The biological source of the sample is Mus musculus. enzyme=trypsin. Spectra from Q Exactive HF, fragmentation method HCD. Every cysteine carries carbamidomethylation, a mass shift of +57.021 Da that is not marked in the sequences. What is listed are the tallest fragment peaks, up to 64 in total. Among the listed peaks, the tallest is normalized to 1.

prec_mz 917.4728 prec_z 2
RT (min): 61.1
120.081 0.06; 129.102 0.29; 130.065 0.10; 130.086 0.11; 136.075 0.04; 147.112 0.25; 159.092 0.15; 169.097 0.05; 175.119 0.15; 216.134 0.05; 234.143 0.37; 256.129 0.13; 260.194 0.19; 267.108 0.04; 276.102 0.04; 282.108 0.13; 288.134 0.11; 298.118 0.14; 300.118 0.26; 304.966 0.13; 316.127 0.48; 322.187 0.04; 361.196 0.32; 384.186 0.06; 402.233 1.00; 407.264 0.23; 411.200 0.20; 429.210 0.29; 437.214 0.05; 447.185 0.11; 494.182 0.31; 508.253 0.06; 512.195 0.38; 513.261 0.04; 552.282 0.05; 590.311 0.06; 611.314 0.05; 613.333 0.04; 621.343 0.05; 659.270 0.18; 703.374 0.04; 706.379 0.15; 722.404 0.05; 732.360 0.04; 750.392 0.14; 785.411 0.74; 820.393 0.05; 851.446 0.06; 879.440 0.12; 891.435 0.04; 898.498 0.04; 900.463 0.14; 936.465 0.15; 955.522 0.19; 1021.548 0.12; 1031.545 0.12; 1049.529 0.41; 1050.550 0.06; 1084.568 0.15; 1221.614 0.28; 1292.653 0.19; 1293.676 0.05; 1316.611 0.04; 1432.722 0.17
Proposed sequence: EWLLAHEGIPTGQPASK [0.99]
PTMs: none; Molecular formula: C83H128N22O25; Mass error: -6.0 ppm; Cleavages seen: 11 of 16; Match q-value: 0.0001; Protein: Methylated-DNA--protein-cysteine methyltransferase (Mgmt, P26187); Stretches of unproven order: E1-W2, P10-Q13, P14-A15
Peak labels: 129.102: y1-H2O, 130.086: y1-NH3, 147.112: y1, 159.092: Imm-W, 169.097: int. PA, 216.134: y2-H2O, 234.143: y2, 256.129: int. PTG, 267.108: int. HE, 288.134: a2, 298.118: b2-H2O, 316.127: b2, 322.187: int. LAH, 384.186: int. PTGQ, 402.233: y4, 411.200: b3-H2O, 429.210: b3, 437.214: int. HEGI, 513.261: y5-NH3, 611.314: y12++, 613.333: b5, 703.374: y14++, 750.392: b6, 785.411: y8, 879.440: b7, 898.498: y9, 936.465: b8, 955.522: y10, 1021.548: a9, 1031.545: b9-H2O, 1049.529: b9, 1084.568: y11, 1221.614: y12, 1292.653: y13, 1432.722: b13